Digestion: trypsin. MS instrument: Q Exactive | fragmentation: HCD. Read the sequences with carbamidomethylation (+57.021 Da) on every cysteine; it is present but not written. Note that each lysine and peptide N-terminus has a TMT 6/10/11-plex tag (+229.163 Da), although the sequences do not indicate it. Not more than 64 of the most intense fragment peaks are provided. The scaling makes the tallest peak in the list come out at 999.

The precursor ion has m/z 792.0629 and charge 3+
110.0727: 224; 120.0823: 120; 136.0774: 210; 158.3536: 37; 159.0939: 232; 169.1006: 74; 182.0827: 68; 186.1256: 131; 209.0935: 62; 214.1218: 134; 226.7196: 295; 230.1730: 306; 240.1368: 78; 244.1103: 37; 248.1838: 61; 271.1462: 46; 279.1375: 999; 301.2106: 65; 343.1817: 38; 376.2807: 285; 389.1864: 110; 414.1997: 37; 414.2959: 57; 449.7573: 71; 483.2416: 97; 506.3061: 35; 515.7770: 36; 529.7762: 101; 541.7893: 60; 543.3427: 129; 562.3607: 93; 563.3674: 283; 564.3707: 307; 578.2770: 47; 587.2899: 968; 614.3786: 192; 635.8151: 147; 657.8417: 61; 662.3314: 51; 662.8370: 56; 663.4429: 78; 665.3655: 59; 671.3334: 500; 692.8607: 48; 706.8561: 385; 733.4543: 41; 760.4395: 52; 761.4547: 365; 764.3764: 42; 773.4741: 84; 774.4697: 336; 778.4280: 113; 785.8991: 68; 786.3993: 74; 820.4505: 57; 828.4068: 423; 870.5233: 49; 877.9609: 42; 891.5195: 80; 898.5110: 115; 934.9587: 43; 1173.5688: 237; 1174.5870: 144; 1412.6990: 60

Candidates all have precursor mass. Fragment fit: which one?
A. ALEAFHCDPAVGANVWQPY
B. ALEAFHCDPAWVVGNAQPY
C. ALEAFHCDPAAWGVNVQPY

Option C. Matched b and y ion counts: 14 for A, 15 for B and 18 for C.

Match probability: 99%
Fragment assignments:
* 110.0727 = immonium H
* 120.0823 = immonium F
* 136.0774 = immonium Y
* 159.0939 = immonium W
* 169.1006 = internal PA
* 182.0827 = y1
* 186.1256 = internal VN-CO
* 214.1218 = internal VN
* 230.1730 = tag ion
* 240.1368 = internal PAA
* 244.1103 = internal WG
* 271.1462 = internal GVN
* 279.1375 = y2
* 301.2106 = b1
* 343.1817 = internal WGV
* 389.1864 = y3-H2O
* 414.2959 = b2
* 449.7573 = b6(2+)
* 483.2416 = internal PAAWG
* 529.7762 = b7(2+)
* 543.3427 = b3
* 578.2770 = b8-H2O(2+)
* 587.2899 = b8(2+)
* 614.3786 = b4
* 635.8151 = b9(2+)
* 662.3314 = b10-H2O(2+)
* 662.8370 = b10-H2O(2+)+i
* 671.3334 = b10(2+)
* 706.8561 = b11(2+)
* 733.4543 = a5
* 761.4547 = b5
* 828.4068 = b13(2+)
* 870.5233 = a6
* 898.5110 = b6
* 934.9587 = b15(2+)
* 1173.5688 = b8
* 1174.5870 = b8+i
* 1412.6990 = b11